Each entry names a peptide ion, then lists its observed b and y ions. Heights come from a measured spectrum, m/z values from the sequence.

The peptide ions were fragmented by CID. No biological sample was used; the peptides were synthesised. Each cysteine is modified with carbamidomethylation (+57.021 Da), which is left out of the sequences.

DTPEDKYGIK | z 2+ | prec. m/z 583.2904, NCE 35
217.082 20 b2
475.253 999 y8^2+
480.282 20 y4
525.777 539 y9^2+
608.377 60 y5
723.404 50 y6
852.446 20 y7
949.499 160 y8
1019.468 20 b9

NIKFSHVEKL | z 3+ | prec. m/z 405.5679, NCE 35
132.102 30 y1
228.134 120 b2
244.658 20 y4^2+
260.197 50 y2
313.187 130 y5^2+
356.229 100 b3
364.198 230 b6^2+
389.239 150 y3
413.732 20 b7^2+
430.237 300 y7^2+
478.253 50 b8^2+
488.308 250 y4
494.285 999 y8^2+
503.298 30 b4
542.301 390 b9^2+
550.827 979 y9^2+
590.330 20 b5
625.367 20 y5
712.399 30 y6
727.389 20 b6
826.457 20 b7
859.467 40 y7
955.500 20 b8

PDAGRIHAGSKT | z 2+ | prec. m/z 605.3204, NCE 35
213.087 20 b2
248.160 10 y2
374.198 30 b7^2+
392.214 40 y4
409.717 50 b8^2+
438.228 20 b9^2+
463.251 80 y5
463.762 50 y9^2+
481.744 120 b10^2+
497.247 80 b5
499.281 729 y10^2+
545.791 999 b11^2+
556.794 150 y11^2+
747.390 150 b7
818.427 90 b8
869.495 20 y8
875.448 30 b9
926.517 10 y9
962.480 30 b10

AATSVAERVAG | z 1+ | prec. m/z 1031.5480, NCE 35
402.246 410 y4
430.230 50 b5
501.267 40 b6
531.289 60 y5
602.326 100 y6
630.309 60 b7
701.394 120 y7
786.410 999 b8
788.426 140 y8
885.479 270 b9
889.474 110 y9
956.516 569 b10
960.511 50 y10